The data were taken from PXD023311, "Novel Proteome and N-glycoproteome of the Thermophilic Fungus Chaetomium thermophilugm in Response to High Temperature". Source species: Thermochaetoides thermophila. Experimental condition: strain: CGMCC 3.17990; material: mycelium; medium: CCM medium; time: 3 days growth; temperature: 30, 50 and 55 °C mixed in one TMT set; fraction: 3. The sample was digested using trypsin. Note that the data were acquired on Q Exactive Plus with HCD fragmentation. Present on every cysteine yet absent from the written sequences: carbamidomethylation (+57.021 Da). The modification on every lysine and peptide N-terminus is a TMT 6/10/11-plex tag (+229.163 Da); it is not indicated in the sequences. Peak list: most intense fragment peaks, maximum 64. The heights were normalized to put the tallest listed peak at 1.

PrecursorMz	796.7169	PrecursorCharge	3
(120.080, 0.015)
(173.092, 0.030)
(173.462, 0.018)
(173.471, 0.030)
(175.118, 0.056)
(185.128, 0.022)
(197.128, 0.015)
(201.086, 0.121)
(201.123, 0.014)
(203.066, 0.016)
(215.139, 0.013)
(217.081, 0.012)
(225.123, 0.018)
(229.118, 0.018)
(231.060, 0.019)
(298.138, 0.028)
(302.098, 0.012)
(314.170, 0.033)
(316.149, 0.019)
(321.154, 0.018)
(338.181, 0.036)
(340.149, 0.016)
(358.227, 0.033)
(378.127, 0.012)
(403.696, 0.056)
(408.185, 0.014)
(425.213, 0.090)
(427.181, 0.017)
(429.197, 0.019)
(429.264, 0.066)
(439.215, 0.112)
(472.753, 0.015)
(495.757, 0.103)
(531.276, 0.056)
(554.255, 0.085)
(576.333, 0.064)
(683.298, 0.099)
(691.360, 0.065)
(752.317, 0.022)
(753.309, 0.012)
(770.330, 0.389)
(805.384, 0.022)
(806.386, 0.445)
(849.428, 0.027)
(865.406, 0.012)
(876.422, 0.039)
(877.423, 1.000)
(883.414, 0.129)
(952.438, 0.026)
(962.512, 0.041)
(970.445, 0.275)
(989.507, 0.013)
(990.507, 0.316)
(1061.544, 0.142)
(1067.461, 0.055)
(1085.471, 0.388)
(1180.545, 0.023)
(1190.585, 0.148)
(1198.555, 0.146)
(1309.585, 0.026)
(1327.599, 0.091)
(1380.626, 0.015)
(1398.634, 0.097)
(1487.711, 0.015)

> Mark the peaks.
{"175.118": "y1 +R", "338.181": "y2 +Y", "425.213": "y3 +S", "554.255": "y4 +E", "683.298": "y5 +E", "770.330": "y6 +S", "883.414": "y7 +L", "970.445": "y8 +S", "1085.471": "y9 +D", "1198.555": "y10 +L", "1327.599": "y11 +E", "1398.634": "y12 +A", "358.227": "b1 +Q", "429.264": "b2 +A", "576.333": "b3 +F", "691.360": "b4 +D", "806.386": "b5 +D", "877.423": "b6 +A", "990.507": "b7 +I", "1061.544": "b8 +A", "1190.585": "b9 +E", "321.154": "y2-NH3", "408.185": "y3-NH3", "752.317": "y6-H2O", "753.309": "y6-NH3", "865.406": "y7-H2O", "952.438": "y8-H2O", "1067.461": "y9-H2O", "1180.545": "y10-H2O", "1309.585": "y11-H2O", "1380.626": "y12-H2O", "1487.711": "b12-H2O", "849.428": "a6", "962.512": "a7", "173.092": "internal AE-CO", "185.128": "internal AI", "201.086": "internal AE", "201.123": "internal SL", "203.066": "internal DS", "217.081": "internal SE", "229.118": "internal LD", "231.060": "internal DD", "298.138": "internal LDS-H2O", "302.098": "internal DDA", "314.170": "internal IAE", "316.149": "internal LDS", "378.127": "internal FDD", "429.197": "internal AELD", "120.080": "imm. F"}

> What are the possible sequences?
QAFDDAIAELDSLSEESYR - 99%

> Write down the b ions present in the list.
b1, b2, b3, b4, b5, b6, b7, b8 and b9.

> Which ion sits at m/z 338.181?
Peak at m/z 338.181, assigned y2: the last 2 residues (YR), charge 1+.

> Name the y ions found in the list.
y1, y2, y3, y4, y5, y6, y7, y8, y9, y10, y11 and y12.